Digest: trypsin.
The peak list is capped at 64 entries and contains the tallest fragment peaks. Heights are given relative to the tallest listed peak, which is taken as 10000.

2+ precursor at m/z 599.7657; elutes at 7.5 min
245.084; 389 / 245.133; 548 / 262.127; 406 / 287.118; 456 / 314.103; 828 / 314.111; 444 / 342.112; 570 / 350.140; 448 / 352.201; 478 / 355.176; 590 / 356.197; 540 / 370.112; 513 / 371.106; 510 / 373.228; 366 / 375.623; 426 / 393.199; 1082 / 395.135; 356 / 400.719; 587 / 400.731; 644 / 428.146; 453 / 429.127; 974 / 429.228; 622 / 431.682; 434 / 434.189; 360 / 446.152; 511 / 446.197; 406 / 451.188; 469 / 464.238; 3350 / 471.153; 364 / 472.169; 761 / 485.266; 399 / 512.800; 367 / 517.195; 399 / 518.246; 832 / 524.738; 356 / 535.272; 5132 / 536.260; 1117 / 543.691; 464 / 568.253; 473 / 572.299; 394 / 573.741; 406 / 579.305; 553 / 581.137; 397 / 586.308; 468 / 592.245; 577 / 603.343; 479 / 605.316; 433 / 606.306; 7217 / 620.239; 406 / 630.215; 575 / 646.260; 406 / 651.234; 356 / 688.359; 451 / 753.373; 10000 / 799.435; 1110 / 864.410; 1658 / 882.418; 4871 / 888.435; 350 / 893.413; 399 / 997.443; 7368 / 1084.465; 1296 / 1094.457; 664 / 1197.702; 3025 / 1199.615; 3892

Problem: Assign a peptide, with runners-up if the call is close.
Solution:
1) NSDEFAAAMSR (confidence 0.99)

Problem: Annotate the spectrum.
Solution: 753.373 [y7], 997.443 [y9], 606.306 [y6], 535.272 [y5], 882.418 [y8], 864.410 [y8-H2O], 1084.465 [y10], 393.199 [y3], 429.127 [b4-NH3], 518.246 [y5-NH3], 446.152 [b4], 428.146 [b4-H2O]

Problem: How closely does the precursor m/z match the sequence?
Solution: Referenced to the computed m/z of 599.7615, the error is +7.0 ppm.

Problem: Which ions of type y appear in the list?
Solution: y3, y5, y6, y7, y8, y9 and y10.

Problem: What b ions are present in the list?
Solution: b4.

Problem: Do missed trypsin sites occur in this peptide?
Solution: No, none.